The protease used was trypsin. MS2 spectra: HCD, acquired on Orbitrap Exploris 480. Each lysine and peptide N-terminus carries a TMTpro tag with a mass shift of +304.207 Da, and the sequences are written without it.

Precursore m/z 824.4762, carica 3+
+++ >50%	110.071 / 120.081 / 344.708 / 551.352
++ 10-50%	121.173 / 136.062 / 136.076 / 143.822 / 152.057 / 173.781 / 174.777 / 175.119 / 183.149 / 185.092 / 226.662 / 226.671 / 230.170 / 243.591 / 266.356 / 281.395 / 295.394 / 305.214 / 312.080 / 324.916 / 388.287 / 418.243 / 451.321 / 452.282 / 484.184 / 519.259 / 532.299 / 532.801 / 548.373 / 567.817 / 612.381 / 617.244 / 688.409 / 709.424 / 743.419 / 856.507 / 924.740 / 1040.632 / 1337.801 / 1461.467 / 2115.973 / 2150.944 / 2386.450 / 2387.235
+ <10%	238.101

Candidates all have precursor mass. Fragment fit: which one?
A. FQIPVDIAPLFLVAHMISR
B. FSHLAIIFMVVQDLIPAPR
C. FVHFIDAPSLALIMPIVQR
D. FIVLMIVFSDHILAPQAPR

Candidate C: FVHFIDAPSLALIMPIVQR. Ion types: b and y; matched: 2 for A, 2 for B, 13 for C and 2 for D.

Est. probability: 0.99
Peak assignments:
110.07,H immonium
120.08,F immonium
175.12,y1
185.09,internal PS
305.21,whole tag
344.71,b3(2+)
418.24,b4(2+)
452.28,b1
532.30,b6(2+)
532.80,b6(2+)+i
551.35,b2
567.82,b7(2+)
612.38,y5
688.41,b3
743.42,y6
856.51,y7
1040.63,y9
1337.80,y12